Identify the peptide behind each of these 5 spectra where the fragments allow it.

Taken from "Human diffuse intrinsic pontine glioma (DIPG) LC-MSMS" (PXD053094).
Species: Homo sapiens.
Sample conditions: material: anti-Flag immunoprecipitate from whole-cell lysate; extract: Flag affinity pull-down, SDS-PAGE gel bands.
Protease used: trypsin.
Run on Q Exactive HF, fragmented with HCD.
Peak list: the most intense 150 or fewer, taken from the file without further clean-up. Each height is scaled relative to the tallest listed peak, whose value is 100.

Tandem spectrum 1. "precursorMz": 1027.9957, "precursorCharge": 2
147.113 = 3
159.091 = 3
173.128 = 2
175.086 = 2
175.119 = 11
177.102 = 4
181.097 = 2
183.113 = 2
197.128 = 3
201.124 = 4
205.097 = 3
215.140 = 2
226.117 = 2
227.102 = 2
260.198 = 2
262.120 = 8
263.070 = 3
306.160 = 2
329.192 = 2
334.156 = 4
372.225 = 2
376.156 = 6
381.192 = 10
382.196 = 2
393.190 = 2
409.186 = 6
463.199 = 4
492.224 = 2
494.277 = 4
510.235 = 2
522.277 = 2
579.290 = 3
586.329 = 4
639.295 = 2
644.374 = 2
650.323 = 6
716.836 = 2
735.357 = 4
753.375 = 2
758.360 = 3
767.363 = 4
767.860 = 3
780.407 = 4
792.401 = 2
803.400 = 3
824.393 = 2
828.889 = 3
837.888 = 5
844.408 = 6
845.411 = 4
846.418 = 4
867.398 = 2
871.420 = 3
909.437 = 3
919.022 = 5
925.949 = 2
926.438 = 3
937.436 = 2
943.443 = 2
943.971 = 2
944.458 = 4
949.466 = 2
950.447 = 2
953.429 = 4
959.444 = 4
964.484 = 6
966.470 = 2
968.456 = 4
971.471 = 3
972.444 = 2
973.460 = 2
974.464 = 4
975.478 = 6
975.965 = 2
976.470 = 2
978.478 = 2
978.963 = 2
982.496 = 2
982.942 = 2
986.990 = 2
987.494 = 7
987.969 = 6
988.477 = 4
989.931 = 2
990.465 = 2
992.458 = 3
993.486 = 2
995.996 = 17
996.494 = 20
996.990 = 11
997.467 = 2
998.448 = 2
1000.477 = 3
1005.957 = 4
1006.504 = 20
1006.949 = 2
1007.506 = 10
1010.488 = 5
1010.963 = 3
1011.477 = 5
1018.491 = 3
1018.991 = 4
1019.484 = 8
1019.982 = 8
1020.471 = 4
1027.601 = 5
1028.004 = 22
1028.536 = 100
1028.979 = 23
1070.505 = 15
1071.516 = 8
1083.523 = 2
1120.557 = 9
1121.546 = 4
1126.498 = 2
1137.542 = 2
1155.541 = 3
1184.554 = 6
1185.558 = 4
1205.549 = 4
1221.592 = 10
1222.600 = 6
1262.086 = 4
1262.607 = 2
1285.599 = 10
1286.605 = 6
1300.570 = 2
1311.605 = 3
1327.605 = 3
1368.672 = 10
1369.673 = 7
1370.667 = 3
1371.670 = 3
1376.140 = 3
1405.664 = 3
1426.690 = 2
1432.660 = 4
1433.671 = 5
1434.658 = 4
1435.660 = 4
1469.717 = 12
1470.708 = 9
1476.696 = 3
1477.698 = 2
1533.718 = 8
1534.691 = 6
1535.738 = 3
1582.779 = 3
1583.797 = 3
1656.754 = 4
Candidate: GFGFITFTNPEH(cam)ASVAM(ox)R
Est. probability: 75%
Runners-up: another sequence or form (25%)
Neutral mass: 2053.977 Da
Peak labels: 175.119 y_1, 177.102 a_2, 205.097 b_2, 262.120 b_3, 329.192 y_3-CH4SO, 381.192 a_4, 382.196 a_4 M+1, 393.190 y_3, 409.186 b_4, 492.224 int PEH(cam)A, 494.277 a_5, 522.277 b_5, 579.290 y_5, 586.329 y_6-CH4SO, 650.323 y_6, 716.836 y_12²⁺, 735.357 y_13-CH4SO²⁺, 758.360 y_13-H2O²⁺, 767.363 y_13²⁺, 767.860 y_13²⁺ M+1, 844.408 y_7, 845.411 y_7 M+1, 846.418 y_7 M+2, 871.420 b_8, 925.949 y_16²⁺, 968.456 b_9-NH3, 973.460 y_8, 990.465 y_17-H2O²⁺, 995.996 precursor-CH4SO²⁺, 996.494 precursor-CH4SO²⁺ M+1, 996.990 precursor-CH4SO²⁺ M+2, 1006.504 y_9-CH4SO, 1007.506 y_9-CH4SO M+1, 1018.991 precursor-H2O²⁺, 1019.484 precursor-NH3²⁺, 1019.982 precursor-NH3²⁺ M+1, 1070.505 y_9, 1071.516 y_9 M+1, 1120.557 y_10-CH4SO, 1184.554 y_10, 1185.558 y_10 M+1, 1285.599 y_11, 1286.605 y_11 M+1, 1368.672 y_12-CH4SO, 1369.673 y_12-CH4SO M+1, 1370.667 y_12-CH4SO M+2, 1371.670 y_12-CH4SO M+3, 1405.664 b_12, 1432.660 y_12, 1433.671 y_12 M+1, 1469.717 y_13-CH4SO, 1470.708 y_13-CH4SO M+1, 1476.696 b_13, 1477.698 b_13 M+1, 1533.718 y_13

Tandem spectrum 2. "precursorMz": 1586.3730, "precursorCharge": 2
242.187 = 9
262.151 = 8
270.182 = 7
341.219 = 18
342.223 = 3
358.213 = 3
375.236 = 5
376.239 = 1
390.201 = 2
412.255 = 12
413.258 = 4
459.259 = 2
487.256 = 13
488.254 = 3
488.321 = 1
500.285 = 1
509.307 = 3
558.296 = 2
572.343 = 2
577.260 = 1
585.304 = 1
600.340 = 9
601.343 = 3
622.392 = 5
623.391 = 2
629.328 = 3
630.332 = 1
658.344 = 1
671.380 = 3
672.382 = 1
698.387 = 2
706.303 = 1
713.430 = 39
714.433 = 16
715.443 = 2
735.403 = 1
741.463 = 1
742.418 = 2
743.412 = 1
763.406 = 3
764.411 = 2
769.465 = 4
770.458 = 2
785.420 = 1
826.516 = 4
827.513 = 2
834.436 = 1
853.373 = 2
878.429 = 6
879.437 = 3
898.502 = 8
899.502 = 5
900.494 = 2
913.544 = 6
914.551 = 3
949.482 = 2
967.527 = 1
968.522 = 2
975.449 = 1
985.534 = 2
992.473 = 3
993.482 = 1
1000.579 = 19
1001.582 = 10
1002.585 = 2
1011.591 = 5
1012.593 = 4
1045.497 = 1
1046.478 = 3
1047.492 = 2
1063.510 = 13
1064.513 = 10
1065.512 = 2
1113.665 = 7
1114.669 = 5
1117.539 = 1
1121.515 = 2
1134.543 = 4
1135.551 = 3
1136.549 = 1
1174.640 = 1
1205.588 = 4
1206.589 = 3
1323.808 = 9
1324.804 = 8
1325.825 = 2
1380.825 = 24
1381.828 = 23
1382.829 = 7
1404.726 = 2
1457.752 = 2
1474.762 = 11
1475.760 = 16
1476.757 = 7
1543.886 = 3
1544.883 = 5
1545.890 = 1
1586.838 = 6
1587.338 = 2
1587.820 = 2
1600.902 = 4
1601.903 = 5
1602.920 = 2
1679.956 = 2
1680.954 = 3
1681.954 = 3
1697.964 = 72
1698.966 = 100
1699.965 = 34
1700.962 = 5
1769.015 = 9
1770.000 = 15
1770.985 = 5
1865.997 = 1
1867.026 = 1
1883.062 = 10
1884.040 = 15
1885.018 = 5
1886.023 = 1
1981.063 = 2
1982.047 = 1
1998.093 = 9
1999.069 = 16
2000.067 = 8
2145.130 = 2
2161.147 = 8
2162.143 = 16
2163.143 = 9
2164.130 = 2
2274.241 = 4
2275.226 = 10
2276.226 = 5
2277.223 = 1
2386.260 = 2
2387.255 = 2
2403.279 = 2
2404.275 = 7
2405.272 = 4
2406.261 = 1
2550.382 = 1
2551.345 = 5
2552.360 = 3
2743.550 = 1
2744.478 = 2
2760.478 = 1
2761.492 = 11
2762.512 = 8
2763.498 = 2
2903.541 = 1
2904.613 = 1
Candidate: (cam)-LVAAPLFELYDNAPGYGPIISSLPQLLSR
Est. probability: 75%
Runners-up: another sequence or form (25%)
Neutral mass: 3170.731 Da
Peak labels: 242.187 a_2, 262.151 y_2, 270.182 b_2, 341.219 b_3, 342.223 b_3 M+1, 358.213 y_3-NH3, 375.236 y_3, 376.239 y_3 M+1, 390.201 int LFE, 412.255 b_4, 413.258 b_4 M+1, 487.256 int PLFE, 488.321 y_4, 509.307 b_5, 585.304 int PGYGPI, 600.340 int PLFEL, 601.343 int PLFEL M+1, 622.392 b_6, 623.391 b_6 M+1, 713.430 y_6, 714.433 y_6 M+1, 715.443 y_6 M+2, 741.463 a_7, 763.406 int PLFELY, 764.411 int PLFELY M+1, 769.465 b_7, 826.516 y_7, 827.513 y_7 M+1, 898.502 b_8, 899.502 b_8 M+1, 913.544 y_8, 914.551 y_8 M+1, 1000.579 y_9, 1001.582 y_9 M+1, 1002.585 y_9 M+2, 1011.591 b_9, 1012.593 b_9 M+1, 1113.665 y_10, 1114.669 y_10 M+1, 1174.640 b_10, 1323.808 y_12, 1324.804 y_12 M+1, 1380.825 y_13, 1381.828 y_13 M+1, 1382.829 y_13 M+2, 1457.752 b_13-NH3, 1474.762 b_13, 1475.760 b_13 M+1, 1476.757 b_13 M+2, 1543.886 y_14, 1544.883 y_14 M+1, 1545.890 y_14 M+2, 1600.902 y_15, 1601.903 y_15 M+1, 1602.920 y_15 M+2, 1679.956 y_16-H2O, 1680.954 y_16-NH3, 1681.954 y_16-NH3 M+1, 1697.964 y_16, 1698.966 y_16 M+1, 1699.965 y_16 M+2, 1700.962 y_16 M+3, 1769.015 y_17, 1865.997 y_18-NH3, 1883.062 y_18, 1981.063 y_19-NH3, 1998.093 y_19, 2161.147 y_20, 2162.143 y_20 M+1, 2163.143 y_20 M+2, 2164.130 y_20 M+3, 2274.241 y_21, 2275.226 y_21 M+1, 2276.226 y_21 M+2, 2277.223 y_21 M+3, 2386.260 y_22-NH3, 2387.255 y_22-NH3 M+1, 2403.279 y_22, 2760.478 y_25

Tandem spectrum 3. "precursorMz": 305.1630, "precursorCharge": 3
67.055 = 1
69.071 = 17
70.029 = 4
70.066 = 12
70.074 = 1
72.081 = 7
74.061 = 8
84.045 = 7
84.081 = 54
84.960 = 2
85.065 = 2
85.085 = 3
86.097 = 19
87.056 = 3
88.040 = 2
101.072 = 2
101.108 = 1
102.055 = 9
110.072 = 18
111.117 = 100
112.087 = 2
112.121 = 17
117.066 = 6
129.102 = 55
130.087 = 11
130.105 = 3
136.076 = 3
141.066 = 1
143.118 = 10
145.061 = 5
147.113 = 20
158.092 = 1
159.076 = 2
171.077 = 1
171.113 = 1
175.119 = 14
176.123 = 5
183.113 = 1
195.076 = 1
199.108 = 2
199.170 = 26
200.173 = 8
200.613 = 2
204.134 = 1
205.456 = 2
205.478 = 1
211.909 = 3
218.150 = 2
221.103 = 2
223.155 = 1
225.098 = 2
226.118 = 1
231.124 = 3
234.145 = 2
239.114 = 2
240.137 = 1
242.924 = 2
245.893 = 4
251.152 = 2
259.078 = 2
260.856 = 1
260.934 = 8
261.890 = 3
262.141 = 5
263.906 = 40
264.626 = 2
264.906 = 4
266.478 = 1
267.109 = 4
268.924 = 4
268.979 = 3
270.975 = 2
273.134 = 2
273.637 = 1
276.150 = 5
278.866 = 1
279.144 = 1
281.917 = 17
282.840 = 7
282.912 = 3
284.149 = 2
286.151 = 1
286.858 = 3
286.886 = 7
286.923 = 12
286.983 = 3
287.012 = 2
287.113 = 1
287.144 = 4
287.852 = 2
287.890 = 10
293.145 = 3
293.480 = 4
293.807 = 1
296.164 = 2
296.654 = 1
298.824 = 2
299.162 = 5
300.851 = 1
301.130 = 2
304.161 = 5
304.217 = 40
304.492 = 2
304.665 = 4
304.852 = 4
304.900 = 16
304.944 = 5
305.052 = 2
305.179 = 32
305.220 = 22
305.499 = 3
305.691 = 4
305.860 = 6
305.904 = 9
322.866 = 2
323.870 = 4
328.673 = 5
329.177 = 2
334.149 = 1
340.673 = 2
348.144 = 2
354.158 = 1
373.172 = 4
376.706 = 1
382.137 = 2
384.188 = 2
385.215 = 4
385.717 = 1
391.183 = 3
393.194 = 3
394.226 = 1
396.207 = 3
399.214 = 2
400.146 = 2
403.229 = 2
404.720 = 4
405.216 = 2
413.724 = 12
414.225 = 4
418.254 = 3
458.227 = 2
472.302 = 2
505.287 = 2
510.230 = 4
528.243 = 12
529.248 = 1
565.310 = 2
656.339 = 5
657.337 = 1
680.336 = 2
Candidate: SGLKHEDK
Est. probability: 99%
Theoretical neutral mass: 912.4665 Da
Bond coverage: 7 of 7
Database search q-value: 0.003
Source protein: SERPINE1 mRNA-binding protein 1 (SERBP1, Q8NC51)
Residues: 208-215
Neutral mass: 912.467 Da
Peak labels: 74.061 y_1²⁺, 84.045 immonium E-H2O, 84.081 immonium K-NH3, 85.085 immonium K-NH3 M+1, 86.097 immonium L/I, 88.040 immonium D, 101.108 immonium K, 102.055 immonium E, 110.072 immonium H, 117.066 a_2, 129.102 y_1-H2O, 130.087 y_1-NH3, 130.105 y_1-H2O M+1, 145.061 b_2, 147.113 y_1, 240.137 b_3-H2O, 262.141 y_2, 264.626 y_4²⁺, 299.162 precursor-H2O³⁺, 328.673 y_5²⁺, 329.177 y_5²⁺ M+1, 373.172 y_3-H2O, 376.706 y_6-NH3²⁺, 382.137 int HED, 384.188 b_7²⁺, 385.215 y_6²⁺, 385.717 y_6²⁺ M+1, 391.183 y_3, 404.720 y_7-H2O²⁺, 405.216 y_7-NH3²⁺, 413.724 y_7²⁺, 414.225 y_7²⁺ M+1, 505.287 b_5-H2O, 510.230 y_4-H2O, 528.243 y_4, 529.248 y_4 M+1, 656.339 y_5, 657.337 y_5 M+1

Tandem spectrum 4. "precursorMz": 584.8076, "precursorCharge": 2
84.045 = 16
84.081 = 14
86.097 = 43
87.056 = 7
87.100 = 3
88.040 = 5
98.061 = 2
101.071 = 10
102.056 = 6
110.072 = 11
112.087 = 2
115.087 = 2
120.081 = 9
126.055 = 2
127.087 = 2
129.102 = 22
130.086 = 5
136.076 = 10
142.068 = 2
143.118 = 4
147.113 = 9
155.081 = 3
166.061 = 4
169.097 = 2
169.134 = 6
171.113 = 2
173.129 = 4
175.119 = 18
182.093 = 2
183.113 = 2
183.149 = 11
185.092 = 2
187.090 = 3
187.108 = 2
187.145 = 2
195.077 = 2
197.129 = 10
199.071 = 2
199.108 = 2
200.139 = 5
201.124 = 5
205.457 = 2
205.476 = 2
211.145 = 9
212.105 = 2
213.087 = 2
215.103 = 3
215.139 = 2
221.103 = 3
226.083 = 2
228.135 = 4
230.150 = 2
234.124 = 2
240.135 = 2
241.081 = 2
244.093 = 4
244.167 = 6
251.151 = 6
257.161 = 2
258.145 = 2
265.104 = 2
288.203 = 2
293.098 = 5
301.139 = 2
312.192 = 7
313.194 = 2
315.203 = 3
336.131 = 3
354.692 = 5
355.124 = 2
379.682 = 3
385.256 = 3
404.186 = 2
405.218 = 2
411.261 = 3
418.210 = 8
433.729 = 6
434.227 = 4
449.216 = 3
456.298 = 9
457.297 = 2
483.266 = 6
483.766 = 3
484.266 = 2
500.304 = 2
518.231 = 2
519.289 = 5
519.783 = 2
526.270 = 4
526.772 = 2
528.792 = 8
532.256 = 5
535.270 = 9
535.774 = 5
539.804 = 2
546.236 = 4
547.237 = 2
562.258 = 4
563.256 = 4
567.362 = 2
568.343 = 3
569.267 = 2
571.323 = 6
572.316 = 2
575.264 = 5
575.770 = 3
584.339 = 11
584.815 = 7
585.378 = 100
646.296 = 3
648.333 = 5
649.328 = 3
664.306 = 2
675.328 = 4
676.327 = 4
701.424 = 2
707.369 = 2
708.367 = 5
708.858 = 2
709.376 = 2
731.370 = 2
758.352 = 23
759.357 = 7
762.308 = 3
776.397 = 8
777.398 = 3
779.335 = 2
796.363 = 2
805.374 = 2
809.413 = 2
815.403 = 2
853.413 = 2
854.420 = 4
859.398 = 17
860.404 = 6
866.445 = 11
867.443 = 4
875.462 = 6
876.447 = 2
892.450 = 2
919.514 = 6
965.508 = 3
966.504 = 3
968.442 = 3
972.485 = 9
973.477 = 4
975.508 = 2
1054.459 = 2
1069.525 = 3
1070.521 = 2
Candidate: VPITPENPC(pam)K
Est. probability: 75%
Runners-up: another sequence or form (25%)
Neutral mass: 1167.601 Da
Peak labels: 84.045 immonium E-H2O, 84.081 immonium K-NH3, 86.097 immonium L/I, 87.056 immonium N, 87.100 immonium L/I M+1, 102.056 immonium E, 129.102 y_1-H2O, 130.086 y_1-NH3, 147.113 y_1, 169.134 a_2, 197.129 b_2, 312.192 int PIT, 313.194 int PIT M+1, 379.682 y_6²⁺, 411.261 b_4, 418.210 y_3, 526.270 y_9-H2O²⁺, 526.772 y_9-H2O²⁺ M+1, 532.256 y_4, 535.270 y_9²⁺, 535.774 y_9²⁺ M+1, 758.352 y_6, 759.357 y_6 M+1, 859.398 y_7, 860.404 y_7 M+1, 972.485 y_8

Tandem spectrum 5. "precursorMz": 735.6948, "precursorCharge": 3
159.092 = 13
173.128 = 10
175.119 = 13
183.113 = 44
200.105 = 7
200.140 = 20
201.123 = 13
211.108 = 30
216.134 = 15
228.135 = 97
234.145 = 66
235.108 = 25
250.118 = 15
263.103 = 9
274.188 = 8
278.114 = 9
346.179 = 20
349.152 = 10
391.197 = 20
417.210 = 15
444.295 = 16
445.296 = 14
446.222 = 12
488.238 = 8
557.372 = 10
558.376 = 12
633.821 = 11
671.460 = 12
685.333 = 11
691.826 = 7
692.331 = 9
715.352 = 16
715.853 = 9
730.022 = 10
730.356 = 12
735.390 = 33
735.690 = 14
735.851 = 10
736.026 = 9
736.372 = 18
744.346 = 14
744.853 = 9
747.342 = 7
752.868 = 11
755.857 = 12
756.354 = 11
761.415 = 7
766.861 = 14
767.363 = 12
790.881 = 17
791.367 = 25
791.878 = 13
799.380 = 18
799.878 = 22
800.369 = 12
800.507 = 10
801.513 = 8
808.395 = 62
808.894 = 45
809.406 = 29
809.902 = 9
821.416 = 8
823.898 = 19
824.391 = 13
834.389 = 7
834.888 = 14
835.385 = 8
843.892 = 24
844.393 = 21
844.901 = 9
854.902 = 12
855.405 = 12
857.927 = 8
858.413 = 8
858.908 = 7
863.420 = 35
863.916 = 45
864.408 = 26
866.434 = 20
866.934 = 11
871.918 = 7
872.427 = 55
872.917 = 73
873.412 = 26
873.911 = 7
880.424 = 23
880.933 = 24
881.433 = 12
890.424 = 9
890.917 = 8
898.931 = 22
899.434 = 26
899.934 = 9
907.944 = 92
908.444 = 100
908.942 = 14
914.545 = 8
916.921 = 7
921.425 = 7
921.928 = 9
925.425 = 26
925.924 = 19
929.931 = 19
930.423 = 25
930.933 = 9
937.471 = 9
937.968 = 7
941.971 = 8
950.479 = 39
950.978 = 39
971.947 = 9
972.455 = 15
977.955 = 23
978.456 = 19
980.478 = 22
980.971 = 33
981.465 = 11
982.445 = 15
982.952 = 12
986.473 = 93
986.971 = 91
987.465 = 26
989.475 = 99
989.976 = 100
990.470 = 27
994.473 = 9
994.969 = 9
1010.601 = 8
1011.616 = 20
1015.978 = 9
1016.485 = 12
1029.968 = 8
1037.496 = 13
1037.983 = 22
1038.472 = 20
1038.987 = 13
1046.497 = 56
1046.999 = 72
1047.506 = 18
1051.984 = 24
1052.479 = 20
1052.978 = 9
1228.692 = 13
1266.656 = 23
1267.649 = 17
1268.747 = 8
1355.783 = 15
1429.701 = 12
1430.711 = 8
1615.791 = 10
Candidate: LNYAQWYPIVVFLNPDSK and a calcium ion in place of two protons (+37.947 Da), position not fixed by the fragments
Est. probability: 40%
Runners-up: another sequence or form (60%)
Neutral mass: 2204.063 Da
Peak labels: 159.092 immonium W, 200.105 int AQ, 200.140 a_2, 211.108 b_2-NH3, 216.134 y_2-H2O, 228.135 b_2, 234.145 y_2, 235.108 int YA, 250.118 int NY-CO, 278.114 int NY, 349.152 int NYA, 391.197 b_3, 633.821 y_11²⁺, 715.352 y_12²⁺, 715.853 y_12²⁺ M+1, 730.022 precursor-NH3³⁺, 730.356 precursor-NH3³⁺ M+1, 735.690 precursor³⁺, 736.026 precursor³⁺ M+1, 799.878 y_13-NH3²⁺, 808.395 y_13²⁺, 808.894 y_13²⁺ M+1, 863.420 y_14-H2O²⁺, 863.916 y_14-NH3²⁺, 872.427 y_14²⁺, 898.931 y_15-H2O²⁺, 899.434 y_15-H2O²⁺ M+1, 899.934 y_15-H2O²⁺ M+2, 907.944 y_15²⁺, 908.444 y_15²⁺ M+1, 908.942 y_15²⁺ M+2, 921.425 b_7-H2O, 980.478 y_16-H2O²⁺, 980.971 y_16-NH3²⁺, 981.465 y_16-NH3²⁺ M+1, 989.475 y_16²⁺, 989.976 y_16²⁺ M+1, 990.470 y_16²⁺ M+2, 1037.496 y_17-H2O²⁺, 1037.983 y_17-NH3²⁺, 1046.497 y_17²⁺, 1046.999 y_17²⁺ M+1, 1047.506 y_17²⁺ M+2, 1429.701 y_12, 1430.711 y_12 M+1, 1615.791 y_13